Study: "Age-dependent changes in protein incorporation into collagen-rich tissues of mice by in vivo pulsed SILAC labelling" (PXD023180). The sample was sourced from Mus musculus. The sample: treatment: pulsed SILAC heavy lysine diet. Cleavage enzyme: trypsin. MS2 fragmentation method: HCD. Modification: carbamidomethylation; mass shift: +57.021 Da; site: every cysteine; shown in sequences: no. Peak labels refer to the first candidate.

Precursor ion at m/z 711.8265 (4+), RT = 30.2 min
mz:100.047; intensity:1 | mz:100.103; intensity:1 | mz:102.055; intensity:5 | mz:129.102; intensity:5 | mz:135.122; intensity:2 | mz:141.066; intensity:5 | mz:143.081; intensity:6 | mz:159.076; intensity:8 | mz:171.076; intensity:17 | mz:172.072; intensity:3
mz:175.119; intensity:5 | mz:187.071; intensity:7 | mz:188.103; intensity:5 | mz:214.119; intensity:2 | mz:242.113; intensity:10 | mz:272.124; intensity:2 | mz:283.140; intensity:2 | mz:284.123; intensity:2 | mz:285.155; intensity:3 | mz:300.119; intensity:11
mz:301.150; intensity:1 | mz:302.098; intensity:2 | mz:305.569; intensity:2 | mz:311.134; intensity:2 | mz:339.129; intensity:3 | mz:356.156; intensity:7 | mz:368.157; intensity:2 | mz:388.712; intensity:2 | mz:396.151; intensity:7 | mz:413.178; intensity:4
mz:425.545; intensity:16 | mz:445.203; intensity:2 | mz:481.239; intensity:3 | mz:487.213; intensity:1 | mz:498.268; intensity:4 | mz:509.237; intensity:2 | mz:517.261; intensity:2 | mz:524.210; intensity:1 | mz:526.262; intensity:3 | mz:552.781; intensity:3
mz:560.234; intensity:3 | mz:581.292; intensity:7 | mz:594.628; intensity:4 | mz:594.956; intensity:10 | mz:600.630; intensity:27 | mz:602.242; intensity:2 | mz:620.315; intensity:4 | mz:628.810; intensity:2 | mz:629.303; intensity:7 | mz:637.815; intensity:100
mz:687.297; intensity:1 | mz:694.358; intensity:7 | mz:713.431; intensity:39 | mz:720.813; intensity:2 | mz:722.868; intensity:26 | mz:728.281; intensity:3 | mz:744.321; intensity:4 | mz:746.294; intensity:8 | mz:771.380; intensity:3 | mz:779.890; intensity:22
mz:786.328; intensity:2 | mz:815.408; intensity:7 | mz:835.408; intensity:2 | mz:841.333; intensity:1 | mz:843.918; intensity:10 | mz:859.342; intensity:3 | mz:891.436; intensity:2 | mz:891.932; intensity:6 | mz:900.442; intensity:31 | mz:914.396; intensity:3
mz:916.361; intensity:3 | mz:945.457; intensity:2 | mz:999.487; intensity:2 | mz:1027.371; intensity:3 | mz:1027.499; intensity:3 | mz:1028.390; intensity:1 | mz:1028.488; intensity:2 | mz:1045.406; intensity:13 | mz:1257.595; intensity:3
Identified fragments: y1 (175.119), y6 (620.315), y7 2+ (388.712), y10 2+ (517.261), y11 2+ (552.781), y12 2+ (581.292), y13 2+ (637.815), y13 3+ (425.545), y14 2+ (694.358), y15 2+ (722.868), y16 2+ (779.890), y17 2+ (815.408), y18 2+ (843.918), y19 2+ (900.442), y19 3+ (600.630), b2 (187.071), b3 (302.098), b5 (487.213), b6 (602.242), b8 (746.294), b9 (859.342), b10 (916.361), b11 (1045.406), y9-NH3 (945.457), y13-NH3 (1257.595), y13-H2O 2+ (628.810), y13-NH3 2+ (629.303), y16-NH3 2+ (771.380), y18-NH3 2+ (835.408), y19-H2O 2+ (891.436), y19-NH3 2+ (891.932), b8-H2O (728.281), b9-H2O (841.333), a2 (159.076), int AA (143.081), int P[+15.9949]G (171.076), int NG (172.072), int P[+15.9949]GA (242.113), int NGL (285.155), int P[+15.9949]GE (300.119), int DGK (301.150), int P[+15.9949]GAN (356.156), int P[+15.9949]GANG (413.178), int P[+15.9949]GANGL (526.262), imm(E) (102.055)
Best match: GEDGKDGSP[+15.9949]GEP[+15.9949]GANGLP[+15.9949]GAAGERGPSGFR
Estimated confidence: probable
Could also be: none
Share of listed intensity explained: 76%; Species: Mus musculus; Neutral mass: 2843.277 Da; Order taken from the database: G1-E2, G4-K5, G7-S8, A21-E23, G25-F29